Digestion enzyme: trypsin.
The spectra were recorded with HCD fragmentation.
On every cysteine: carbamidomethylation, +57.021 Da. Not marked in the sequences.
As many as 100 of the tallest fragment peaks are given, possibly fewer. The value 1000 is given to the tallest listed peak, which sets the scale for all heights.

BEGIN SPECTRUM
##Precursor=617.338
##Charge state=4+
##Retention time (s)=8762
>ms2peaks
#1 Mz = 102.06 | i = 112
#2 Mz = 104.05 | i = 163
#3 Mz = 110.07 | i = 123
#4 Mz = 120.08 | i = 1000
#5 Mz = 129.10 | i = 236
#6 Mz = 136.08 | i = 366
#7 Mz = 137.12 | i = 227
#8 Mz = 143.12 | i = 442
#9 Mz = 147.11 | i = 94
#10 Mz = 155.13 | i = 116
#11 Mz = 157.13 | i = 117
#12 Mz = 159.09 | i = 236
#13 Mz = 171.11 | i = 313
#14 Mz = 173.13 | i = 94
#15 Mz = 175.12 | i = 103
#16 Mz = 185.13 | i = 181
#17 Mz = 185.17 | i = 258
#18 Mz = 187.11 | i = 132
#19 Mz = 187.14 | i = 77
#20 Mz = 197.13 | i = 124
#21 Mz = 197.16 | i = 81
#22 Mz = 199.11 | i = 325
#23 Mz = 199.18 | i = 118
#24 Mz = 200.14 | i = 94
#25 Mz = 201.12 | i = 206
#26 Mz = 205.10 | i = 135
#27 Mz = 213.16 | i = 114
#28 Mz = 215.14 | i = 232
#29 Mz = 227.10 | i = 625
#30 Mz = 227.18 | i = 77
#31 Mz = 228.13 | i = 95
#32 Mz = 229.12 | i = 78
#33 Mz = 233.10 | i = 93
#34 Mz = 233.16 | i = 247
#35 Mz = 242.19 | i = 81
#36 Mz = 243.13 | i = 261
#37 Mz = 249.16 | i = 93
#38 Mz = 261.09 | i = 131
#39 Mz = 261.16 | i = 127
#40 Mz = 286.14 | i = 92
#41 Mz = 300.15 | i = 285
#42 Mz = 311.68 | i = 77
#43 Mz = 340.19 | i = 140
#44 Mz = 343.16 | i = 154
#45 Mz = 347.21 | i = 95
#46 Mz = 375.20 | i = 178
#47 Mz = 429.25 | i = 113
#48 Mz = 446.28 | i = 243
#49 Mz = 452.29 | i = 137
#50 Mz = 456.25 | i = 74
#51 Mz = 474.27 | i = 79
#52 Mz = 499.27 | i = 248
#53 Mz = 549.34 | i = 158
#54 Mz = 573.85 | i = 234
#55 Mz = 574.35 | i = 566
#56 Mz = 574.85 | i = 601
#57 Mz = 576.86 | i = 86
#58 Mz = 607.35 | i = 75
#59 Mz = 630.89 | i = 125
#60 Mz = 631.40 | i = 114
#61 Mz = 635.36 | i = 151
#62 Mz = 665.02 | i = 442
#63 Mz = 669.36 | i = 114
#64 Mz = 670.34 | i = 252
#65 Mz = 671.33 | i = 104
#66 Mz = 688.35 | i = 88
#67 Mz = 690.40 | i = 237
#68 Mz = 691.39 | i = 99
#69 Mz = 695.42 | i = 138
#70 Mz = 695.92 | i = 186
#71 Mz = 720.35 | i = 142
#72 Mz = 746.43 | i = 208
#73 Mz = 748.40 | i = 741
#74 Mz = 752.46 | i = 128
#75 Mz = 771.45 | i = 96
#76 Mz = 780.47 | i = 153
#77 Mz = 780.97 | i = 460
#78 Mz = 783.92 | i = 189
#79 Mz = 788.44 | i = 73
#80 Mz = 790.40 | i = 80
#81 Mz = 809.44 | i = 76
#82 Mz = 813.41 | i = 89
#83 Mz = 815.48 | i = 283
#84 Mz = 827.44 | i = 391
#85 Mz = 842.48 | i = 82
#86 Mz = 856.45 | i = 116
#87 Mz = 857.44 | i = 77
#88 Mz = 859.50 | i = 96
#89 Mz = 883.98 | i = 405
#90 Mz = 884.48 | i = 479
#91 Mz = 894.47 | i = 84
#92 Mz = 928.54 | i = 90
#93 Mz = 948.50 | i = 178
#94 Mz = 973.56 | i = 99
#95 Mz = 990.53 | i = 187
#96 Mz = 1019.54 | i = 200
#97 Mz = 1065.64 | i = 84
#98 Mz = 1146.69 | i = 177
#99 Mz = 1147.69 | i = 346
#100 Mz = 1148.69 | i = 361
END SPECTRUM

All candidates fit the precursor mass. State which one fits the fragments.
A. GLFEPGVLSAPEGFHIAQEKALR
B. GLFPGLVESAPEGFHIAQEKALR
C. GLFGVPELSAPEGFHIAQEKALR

(C)

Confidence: near certain
Peak identities: 102.06 (Imm-E), 110.07 (Imm-H), 120.08 (Imm-F), 143.12 (a2), 171.11 (b2), 175.12 (y1), 340.19 (int. PEL), 347.21 (a4), 375.20 (b4), 446.28 (a5), 474.27 (b5), 499.27 (y13+++), 635.36 (y11++), 665.02 (y18+++), 748.40 (y13++), 783.92 (y14++), 815.48 (y7), 827.44 (y15++), 883.98 (y16++), 884.48 (y16++ 13C), 948.50 (y17++)